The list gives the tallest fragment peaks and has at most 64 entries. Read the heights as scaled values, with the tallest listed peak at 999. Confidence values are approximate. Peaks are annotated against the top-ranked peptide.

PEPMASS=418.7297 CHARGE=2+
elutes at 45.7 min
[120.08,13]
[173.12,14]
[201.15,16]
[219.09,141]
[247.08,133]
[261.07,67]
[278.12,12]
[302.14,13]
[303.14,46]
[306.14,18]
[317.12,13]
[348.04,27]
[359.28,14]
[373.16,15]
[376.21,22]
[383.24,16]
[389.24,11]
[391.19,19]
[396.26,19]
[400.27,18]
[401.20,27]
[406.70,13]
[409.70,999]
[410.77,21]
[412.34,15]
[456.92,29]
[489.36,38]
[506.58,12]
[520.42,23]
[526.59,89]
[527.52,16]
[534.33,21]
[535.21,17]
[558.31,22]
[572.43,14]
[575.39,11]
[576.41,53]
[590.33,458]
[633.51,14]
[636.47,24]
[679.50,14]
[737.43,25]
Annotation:
261.07  y2 +NK
376.21  y3 +D
489.36  y4 +L
590.33  y5 +T
737.43  y6 +F
247.08  b2 +VF
348.04  b3 +T
576.41  b5 +LD
558.31  b5-H2O
219.09  a2
409.70  prec-H2O++
Sequence: VFTLDNK [secure]
Modifications: none | Mass error: +1.0 ppm | Intensity explained: 76% | Backbone bonds with an ion: 5 of 6 | From protein: Transcription antiterminator LicT (licT, P39805) | Taxon: Bacillus subtilis | Observed mass: 835.445 Da

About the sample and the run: Source organism: Bacillus subtilis subsp. subtilis str. 168. Conditions of this sample: strain: 168 trp+; material: cells; extract: trypsin digest; method: LTQ Orbitrap Elite, CID. Cleavage enzyme: trypsin. The method of fragmentation was CID. Fragment m/z values are accurate only to about 0.5.